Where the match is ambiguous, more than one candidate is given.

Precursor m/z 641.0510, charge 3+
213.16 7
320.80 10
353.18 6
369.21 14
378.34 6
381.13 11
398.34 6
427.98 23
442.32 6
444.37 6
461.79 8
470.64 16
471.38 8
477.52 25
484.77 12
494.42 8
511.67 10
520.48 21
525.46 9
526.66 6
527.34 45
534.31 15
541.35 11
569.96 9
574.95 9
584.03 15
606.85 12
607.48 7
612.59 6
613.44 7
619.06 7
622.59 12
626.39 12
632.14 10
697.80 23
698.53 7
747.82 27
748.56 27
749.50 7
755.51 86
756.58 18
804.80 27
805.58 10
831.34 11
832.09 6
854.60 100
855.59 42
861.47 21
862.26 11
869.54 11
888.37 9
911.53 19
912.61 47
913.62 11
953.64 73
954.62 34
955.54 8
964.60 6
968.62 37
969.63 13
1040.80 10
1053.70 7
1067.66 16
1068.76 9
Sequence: DKLAVIGN[Deamidated]GVVVDPVALLK (likely, 70%)
Explained peaks: b6²⁺ or y6²⁺ (320.80) | y7²⁺ (378.34) | y8²⁺ (427.98) | y4 (444.37) | y9²⁺ (477.52) | b10²⁺ (484.77) | y5-H2O or b11-H2O²⁺ (525.46) | b5 (527.34) | b11²⁺ (534.31) | b12-H2O²⁺ (574.95) | b12²⁺ (584.03) | y15²⁺ (747.82) | y7 (755.51) | y7 M+1 (756.58) | y8 (854.60) | y8 M+1 (855.59) | b9 (869.54) | b18²⁺ (888.37) | y9 (953.64) | y9 M+1 (954.62) | b10 (968.62) | b10 M+1 (969.63) | b11 (1067.66) | b11 M+1 (1068.76)

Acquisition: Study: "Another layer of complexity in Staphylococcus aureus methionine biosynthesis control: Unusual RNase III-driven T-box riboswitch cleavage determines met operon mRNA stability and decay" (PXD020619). The material is from Staphylococcus aureus subsp. aureus str. Newman. Sample conditions: strain: Newman; material: cells; medium: chemically defined medium without methionine; treatment: methionine addition after methionine deprivation; dose: 10 mM methionine; time: 240 min after methionine addition; method: Orbitrap Elite, label-free. For digestion, trypsin was used. MS/MS fragmentation: CID. Low-resolution MS/MS; allow 0.5 m/z on fragment masses.